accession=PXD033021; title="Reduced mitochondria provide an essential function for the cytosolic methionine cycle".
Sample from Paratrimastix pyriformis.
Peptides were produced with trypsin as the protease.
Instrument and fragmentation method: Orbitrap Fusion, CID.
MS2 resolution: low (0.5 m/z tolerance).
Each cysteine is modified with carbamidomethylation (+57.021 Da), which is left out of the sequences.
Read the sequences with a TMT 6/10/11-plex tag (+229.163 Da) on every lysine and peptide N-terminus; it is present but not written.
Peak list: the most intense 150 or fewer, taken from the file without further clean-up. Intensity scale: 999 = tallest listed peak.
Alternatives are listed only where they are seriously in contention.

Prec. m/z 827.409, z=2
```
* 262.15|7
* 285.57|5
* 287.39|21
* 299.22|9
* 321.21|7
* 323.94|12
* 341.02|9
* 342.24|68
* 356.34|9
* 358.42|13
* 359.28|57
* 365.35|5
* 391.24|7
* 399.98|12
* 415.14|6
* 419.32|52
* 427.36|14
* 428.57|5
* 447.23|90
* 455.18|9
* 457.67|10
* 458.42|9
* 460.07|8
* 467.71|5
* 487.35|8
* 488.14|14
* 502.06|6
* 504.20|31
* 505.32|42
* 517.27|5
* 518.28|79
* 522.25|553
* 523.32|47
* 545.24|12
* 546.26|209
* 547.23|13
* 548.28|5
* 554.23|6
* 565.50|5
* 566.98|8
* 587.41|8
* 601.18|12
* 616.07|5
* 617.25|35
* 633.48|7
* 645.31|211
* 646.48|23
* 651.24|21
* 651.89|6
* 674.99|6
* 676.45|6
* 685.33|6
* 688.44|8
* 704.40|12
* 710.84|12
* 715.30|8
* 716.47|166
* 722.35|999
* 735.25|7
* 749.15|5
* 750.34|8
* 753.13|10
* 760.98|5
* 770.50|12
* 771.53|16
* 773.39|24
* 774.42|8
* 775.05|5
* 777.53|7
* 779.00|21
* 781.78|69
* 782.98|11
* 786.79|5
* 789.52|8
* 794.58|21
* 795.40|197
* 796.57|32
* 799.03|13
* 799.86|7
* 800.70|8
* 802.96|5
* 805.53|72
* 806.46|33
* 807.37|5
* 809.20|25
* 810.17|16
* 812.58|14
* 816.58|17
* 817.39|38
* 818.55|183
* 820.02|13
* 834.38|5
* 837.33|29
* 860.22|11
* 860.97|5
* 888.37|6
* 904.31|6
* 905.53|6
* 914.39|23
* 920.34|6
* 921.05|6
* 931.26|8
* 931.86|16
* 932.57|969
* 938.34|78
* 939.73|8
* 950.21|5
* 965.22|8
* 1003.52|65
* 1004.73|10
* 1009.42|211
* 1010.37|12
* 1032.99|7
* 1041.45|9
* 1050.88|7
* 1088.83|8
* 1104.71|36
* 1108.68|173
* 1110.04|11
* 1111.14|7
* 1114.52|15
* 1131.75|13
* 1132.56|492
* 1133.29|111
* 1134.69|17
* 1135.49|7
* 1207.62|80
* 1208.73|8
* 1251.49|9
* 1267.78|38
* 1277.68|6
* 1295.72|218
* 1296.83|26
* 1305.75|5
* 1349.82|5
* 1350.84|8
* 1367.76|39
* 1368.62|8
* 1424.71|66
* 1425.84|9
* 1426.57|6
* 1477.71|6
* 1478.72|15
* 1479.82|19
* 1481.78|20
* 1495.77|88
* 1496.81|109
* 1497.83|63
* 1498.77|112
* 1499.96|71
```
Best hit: GCVVATDAEYPSR
Est. probability: 0.99
Molecular formula: C67[13C]4H113N18[15N]O24S
Theoretical neutral mass: 1652.8031 Da
Matched intensity: 72%
Bond coverage: 10 of 12
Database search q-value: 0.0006
Protein match: Synaptobrevin YKT6 (PAPYR_2603, A0ABQ8UPQ5)
Location: 84-96
Measured neutral mass: 1652.803 Da
Residues whose order the peaks leave open: P11-R13
Ions assigned: 287.39 is b_1 | 342.24 is y_3-NH3 | 359.28 is y_3 | 447.23 is b_2 | 504.20 is y_4-H2O | 518.28 is a_3 | 522.25 is y_4 | 523.32 is y_4 isotope | 546.26 is b_3 | 547.23 is b_3 isotope | 617.25 is a_4 | 645.31 is b_4 | 646.48 is b_4 isotope | 651.24 is y_5 | 716.47 is b_5 | 722.35 is y_6 | 817.39 is b_6 | 818.55 is precursor-H2O^2 | 837.33 is y_7 | 914.39 is b_7-H2O | 932.57 is b_7 | 938.34 is y_8 | 1003.52 is b_8 | 1009.42 is y_9 | 1010.37 is y_9 isotope | 1104.71 is a_9 | 1108.68 is y_10 | 1132.56 is b_9 | 1207.62 is y_11 | 1208.73 is y_11 isotope | 1295.72 is b_10 | 1296.83 is b_10 isotope | 1367.76 is y_12 | 1368.62 is y_12 isotope